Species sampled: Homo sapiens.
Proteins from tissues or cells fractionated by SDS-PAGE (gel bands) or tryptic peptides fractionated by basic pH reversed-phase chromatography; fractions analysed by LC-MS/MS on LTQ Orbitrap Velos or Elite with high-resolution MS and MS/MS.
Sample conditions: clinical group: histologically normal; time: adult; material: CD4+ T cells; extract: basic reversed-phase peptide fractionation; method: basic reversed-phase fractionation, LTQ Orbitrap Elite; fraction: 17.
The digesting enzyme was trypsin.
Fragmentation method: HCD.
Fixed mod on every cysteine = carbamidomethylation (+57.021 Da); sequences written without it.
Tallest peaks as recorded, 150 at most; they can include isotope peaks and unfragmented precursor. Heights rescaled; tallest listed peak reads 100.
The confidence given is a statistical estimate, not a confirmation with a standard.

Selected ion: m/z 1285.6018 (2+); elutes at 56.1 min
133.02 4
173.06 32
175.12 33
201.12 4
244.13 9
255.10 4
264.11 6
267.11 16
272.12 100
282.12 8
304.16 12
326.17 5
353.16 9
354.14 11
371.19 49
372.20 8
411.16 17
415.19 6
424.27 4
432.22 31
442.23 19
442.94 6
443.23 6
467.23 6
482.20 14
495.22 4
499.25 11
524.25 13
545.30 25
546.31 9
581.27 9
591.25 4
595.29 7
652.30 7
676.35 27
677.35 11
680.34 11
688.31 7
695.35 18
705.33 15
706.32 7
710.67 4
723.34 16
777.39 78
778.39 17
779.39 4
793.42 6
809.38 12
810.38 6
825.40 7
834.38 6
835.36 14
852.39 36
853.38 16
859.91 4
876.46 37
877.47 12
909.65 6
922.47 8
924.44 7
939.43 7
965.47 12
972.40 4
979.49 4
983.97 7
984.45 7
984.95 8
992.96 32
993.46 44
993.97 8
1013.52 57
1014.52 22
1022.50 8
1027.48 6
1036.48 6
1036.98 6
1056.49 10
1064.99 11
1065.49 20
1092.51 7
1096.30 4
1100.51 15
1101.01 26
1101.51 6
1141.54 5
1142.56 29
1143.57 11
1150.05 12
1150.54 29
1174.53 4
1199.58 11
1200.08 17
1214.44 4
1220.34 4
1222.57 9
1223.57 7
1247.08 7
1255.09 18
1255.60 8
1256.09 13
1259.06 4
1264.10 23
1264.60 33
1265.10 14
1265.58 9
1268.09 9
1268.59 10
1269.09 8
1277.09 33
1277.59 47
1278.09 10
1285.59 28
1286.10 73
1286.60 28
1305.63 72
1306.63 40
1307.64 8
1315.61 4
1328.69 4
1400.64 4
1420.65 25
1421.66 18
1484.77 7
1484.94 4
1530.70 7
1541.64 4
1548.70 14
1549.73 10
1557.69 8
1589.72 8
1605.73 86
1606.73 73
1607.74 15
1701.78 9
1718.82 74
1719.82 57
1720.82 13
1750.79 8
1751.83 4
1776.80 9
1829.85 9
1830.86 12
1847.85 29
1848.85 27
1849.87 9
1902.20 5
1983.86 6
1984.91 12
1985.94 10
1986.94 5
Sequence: [Carbamyl]-EVVAGSHELGQDYEHVTMLQER [high]
Modified residues: carbamylation on the N-terminus | Chemical formula: C108H168N32O39S | Calculated mass: 2569.1867 Da | Precursor error: +0.9 ppm | Cleavages seen: 21 of 21 | Protein match: Spectrin beta chain, non-erythrocytic 1 (SPTBN1, Q01082) | Stretches of unproven order: none
Annotated peaks: y1 (175.12) | y2 (304.16) | y3 (432.22) | y4 (545.30) | y5 (676.35) | y6 (777.39) | y7 (876.46) | y8 (1013.52) | y9 (1142.56) | y10 (1305.63) | y11 (1420.65) | y12 (1548.70) | y13 (1605.73) | y14 (1718.82) | y14++ (859.91) | y15 (1847.85) | y15++ (924.44) | y16 (1984.91) | y16++ (992.96) | y17++ (1036.48) | y18++ (1064.99) | y19++ (1100.51) | y20++ (1150.05) | y21++ (1199.58) | b1 (173.06) | b2 (272.12) | b3 (371.19) | b4 (442.23) | b5 (499.25) | b7 (723.34) | b8 (852.39) | b9 (965.47) | b10 (1022.50) | b11 (1150.54) | b12 (1265.58) | b14 (1557.69) | y3-NH3 (415.19) | y12-H2O (1530.70) | y14-NH3 (1701.78) | y15-H2O (1829.85) | y16-NH3++ (984.45) | y17-H2O++ (1027.48) | y18-NH3++ (1056.49) | y20-NH3++ (1141.54) | b7-H2O (705.33) | b8-H2O (834.38) | b16-NH3 (1776.80) | a2 (244.13) | a7 (695.35) | prec-NH3++ (1277.09) | int VT (201.12) | int GSH-H2O (264.11) | int HE (267.11) | int GSH (282.12) | int AGSH (353.16) | int SHE (354.14) | int GSHE (411.16) | int SHEL (467.23) | b3 iso1 (372.20) | b4 iso1 (443.23) | y4 iso1 (546.31) | y5 iso1 (677.35) | y6 iso1 (778.39) | y6 iso2 (779.39) | b8 iso1 (853.38) | y7 iso1 (877.47) | y16-NH3++ iso1 (984.95) | y16++ iso1 (993.46) | y16++ iso2 (993.97) | y8 iso1 (1014.52) | y17++ iso1 (1036.98) | y18++ iso1 (1065.49) | y19++ iso1 (1101.01) | y19++ iso2 (1101.51) | y9 iso1 (1143.57) | y21++ iso1 (1200.08) | prec-NH3++ iso1 (1277.59) | prec-NH3++ iso2 (1278.09) | y10 iso1 (1306.63) | y11 iso1 (1421.66) | y13 iso1 (1606.73) | y13 iso2 (1607.74) | y14 iso1 (1719.82) | y14 iso2 (1720.82) | y15-H2O iso1 (1830.86) | y15 iso1 (1848.85) | y15 iso2 (1849.87)